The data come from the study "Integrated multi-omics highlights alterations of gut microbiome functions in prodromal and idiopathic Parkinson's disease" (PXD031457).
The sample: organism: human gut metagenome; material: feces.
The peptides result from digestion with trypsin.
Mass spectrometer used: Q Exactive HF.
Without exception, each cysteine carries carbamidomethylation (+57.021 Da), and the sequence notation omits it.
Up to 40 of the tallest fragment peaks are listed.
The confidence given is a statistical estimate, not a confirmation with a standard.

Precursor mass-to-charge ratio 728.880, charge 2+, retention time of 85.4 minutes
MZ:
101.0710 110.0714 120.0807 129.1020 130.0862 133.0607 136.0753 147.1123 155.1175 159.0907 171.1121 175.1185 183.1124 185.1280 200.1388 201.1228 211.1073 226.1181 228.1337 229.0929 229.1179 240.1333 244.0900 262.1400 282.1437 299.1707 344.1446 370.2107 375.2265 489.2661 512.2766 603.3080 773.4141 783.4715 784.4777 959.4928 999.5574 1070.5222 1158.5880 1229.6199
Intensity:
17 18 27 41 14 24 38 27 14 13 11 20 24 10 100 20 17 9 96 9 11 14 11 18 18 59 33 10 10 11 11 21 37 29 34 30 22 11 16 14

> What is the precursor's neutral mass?
Applying (m/z − 1.00728) × 2 yields 1455.745 Da.

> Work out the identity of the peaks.
y1	147.1123
y2	262.1400
y3	375.2265
y4	489.2661
y5	603.3080
y7	773.4141
y8	959.4928
y10	1158.5880
y11	1229.6199
b2	228.1337
b3	299.1707
b4	370.2107
y1-H2O	129.1020
y1-NH3	130.0862
y9-NH3	1070.5222
b2-NH3	211.1073
b3-NH3	282.1437
a2	200.1388
int. GL	171.1121
int. LA	185.1280
int. ID-CO	201.1228
int. NN	229.0929
int. ID	229.1179
Imm-Q	101.0710
Imm-W	159.0907

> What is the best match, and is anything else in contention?
NLAAQWGLNNIDK (confidence 0.99)

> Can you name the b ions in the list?
b2, b3 and b4.

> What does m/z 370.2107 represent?
m/z 370.2107 is b4: the first 4 residues (NLAA), charge 1+.